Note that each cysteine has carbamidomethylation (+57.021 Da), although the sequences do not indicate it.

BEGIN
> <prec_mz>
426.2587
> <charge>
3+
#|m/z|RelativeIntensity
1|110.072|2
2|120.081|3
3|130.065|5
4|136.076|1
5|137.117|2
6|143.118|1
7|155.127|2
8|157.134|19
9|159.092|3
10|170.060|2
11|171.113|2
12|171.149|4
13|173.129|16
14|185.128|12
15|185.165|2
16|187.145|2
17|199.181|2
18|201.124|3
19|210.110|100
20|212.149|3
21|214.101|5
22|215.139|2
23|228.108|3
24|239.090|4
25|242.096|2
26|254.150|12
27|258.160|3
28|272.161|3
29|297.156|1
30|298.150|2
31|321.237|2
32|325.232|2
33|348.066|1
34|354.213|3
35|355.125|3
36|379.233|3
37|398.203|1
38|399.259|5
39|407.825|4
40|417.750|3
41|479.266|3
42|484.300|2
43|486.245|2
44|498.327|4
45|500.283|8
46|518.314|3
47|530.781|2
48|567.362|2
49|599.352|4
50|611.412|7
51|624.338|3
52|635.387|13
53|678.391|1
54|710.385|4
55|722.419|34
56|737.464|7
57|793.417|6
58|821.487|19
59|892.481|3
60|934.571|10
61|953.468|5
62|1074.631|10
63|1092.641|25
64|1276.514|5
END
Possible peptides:
1. ALGTLVSHVTLR[Label:13C(6)15N(4)] [confident, 99%]
Molecular formula: C50[13C]6H99N13[15N]4O16
Theoretical neutral mass: 1275.7538 Da
Precursor mass error: +0.3 ppm
Matched intensity: 40%
Cleavages seen: 9 of 11
Taxon: Homo sapiens
Residues whose order the peaks leave open: A1-L2, T10-L11
Fragment assignments: 399.259 is y3, 498.327 is y4, 635.387 is y5, 722.419 is y6, 821.487 is y7, 934.571 is y8, 518.314 is y9++, 185.128 is b2, 1092.641 is b11, 1074.631 is b11-H2O, 157.134 is a2, 254.150 is internal LGT-H2O, 272.161 is internal LGT, 110.072 is immonium H

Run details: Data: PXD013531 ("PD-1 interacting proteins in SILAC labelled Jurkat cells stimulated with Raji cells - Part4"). The sample was sourced from Homo sapiens. Sample details: strain: Jurkat T cells with heavy-labelled Raji B cells; material: PD-1-OST affinity-purified complexes from cell lysate; extract: Strep-Tactin affinity purification. Digest: trypsin. The peptides were measured on Orbitrap Fusion Lumos. Charge deconvolution was applied to those fragments whose charge was readable.